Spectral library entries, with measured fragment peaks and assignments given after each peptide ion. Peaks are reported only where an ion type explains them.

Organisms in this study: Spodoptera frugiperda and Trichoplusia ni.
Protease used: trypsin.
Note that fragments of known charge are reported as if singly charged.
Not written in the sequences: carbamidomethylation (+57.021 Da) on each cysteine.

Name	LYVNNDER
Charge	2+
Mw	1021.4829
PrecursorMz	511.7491
136.076	100% "imm. Y"
175.119	60% "y1+"
249.160	60% "a2+"
277.155	20% "b2+"
304.161	52% "y2+"
647.272	30% "y5+"
746.342	54% "y6+"
909.408	19% "y7+"
Match probability: 0.99

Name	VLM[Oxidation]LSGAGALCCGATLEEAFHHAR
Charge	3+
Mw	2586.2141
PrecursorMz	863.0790
110.072	60% "imm. H"
120.081	100% "imm. F"
133.043	39% "imm. C(cam)"
175.119	87% "y1+"
185.165	71% "a2+"
213.160	77% "b2+"
240.135	49% "int(LSG-H2O)"
246.156	36% "y2+"
258.146	39% "int(LSG)"
360.196	80% "b3+"
383.216	70% "y3+"
520.274	55% "y4+"
667.343	39% "y5+"
738.379	48% "y6+"
867.422	61% "y7+"
996.471	86% "y8+"
1210.598	71% "y10+"
1338.659	69% "y12+"
1498.696	51% "y13+"
1658.715	66% "y14+"
Match probability: 0.99

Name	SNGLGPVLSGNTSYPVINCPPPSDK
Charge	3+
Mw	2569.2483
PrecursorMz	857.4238
129.102	13% "y1-H2O+"
130.086	7% "y1-NH3+"
136.076	82% "imm. Y"
147.113	14% "y1+"
169.133	46% "int(PV-CO)"
197.128	37% "int(PV)"
202.082	27% "b2+"
254.149	8% "int(GPV)"
259.104	25% "b3+"
344.194	7% "a4+"
372.188	7% "b4+"
424.259	9% "int(PVIN)"
446.225	12% "y4+"
494.224	12% "int(PPPSD)"
525.268	7% "y5-H2O+"
543.278	33% "y5+"
584.286	7% "int(PVINC)"
608.304	8% "b7-NH3+"
622.320	11% "y6-H2O+"
640.330	100% "y6+"
800.361	17% "y7+"
914.401	24% "y8+"
1027.486	26% "y9+"
1126.553	10% "y10+"
1223.608	62% "y11+"
Match probability: 0.99

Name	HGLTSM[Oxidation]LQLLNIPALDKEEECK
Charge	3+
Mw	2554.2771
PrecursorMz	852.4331
110.072	22% "imm. H"
129.102	16% "y1-H2O+"
130.086	11% "y1-NH3+"
141.102	9% "int(PA-CO)"
147.113	12% "y1+"
169.097	13% "int(PA)"
228.134	11% "int(LN)"
242.150	7% "int(LQ)"
307.143	7% "y2+"
397.209	8% "int(PALD)"
625.277	8% "b6-H2O+"
643.287	26% "b6+"
694.269	8% "y5+"
756.372	25% "b7+"
822.365	12% "y6+"
884.430	57% "b8+"
933.515	9% "b9-CH4SO+"
937.391	10% "y7+"
997.514	50% "b9+"
1050.480	11% "y8+"
1218.567	100% "y10+"
1224.641	20% "b11+"
1337.731	8% "b12+"
Match probability: 0.99